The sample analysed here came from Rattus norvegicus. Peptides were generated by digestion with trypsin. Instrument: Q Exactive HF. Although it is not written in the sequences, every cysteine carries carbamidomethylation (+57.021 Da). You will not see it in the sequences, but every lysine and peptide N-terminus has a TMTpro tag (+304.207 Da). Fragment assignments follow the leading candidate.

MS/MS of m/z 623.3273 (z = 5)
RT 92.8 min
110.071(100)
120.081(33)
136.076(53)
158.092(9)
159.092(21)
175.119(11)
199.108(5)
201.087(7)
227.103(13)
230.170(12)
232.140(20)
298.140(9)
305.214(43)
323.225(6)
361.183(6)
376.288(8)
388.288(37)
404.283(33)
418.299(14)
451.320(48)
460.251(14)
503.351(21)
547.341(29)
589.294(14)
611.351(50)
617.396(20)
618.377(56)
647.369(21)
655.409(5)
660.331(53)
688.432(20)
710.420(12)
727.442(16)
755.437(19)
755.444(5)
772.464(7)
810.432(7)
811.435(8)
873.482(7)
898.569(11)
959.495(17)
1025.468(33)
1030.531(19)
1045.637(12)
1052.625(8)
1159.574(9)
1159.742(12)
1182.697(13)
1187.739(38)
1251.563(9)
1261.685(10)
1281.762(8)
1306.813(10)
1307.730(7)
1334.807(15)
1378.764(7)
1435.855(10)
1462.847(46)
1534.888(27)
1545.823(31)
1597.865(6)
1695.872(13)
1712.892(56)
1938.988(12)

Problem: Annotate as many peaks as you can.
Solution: y_1 at 451.320, y_2 at 611.351, y_3 at 710.420, y_4 at 873.482, b_1 at 404.283, b_2 at 503.351, b_3 at 617.396, b_4 at 688.432, b_6 at 898.569, b_7 at 1045.637, b_8 at 1182.697, b_9 at 1281.762, b_12 at 1597.865, b_13 at 1712.892, b_15 at 1938.988, b_13-NH3 at 1695.872, a_1 at 376.288, PE-CO internal at 199.108, EA internal at 201.087, PE internal at 227.103, PEA internal at 298.140, H immonium at 110.071, F immonium at 120.081, Y immonium at 136.076, tag ion at 305.214

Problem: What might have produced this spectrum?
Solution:
#1 VVNAPIFHVNSDDPEAVMYVCK: almost certain, 99%

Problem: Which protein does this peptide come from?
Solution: 2-oxoglutarate dehydrogenase complex component E1 (Ogdh, Q5XI78), residues 467 to 488.

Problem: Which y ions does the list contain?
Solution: y1, y2, y3 and y4.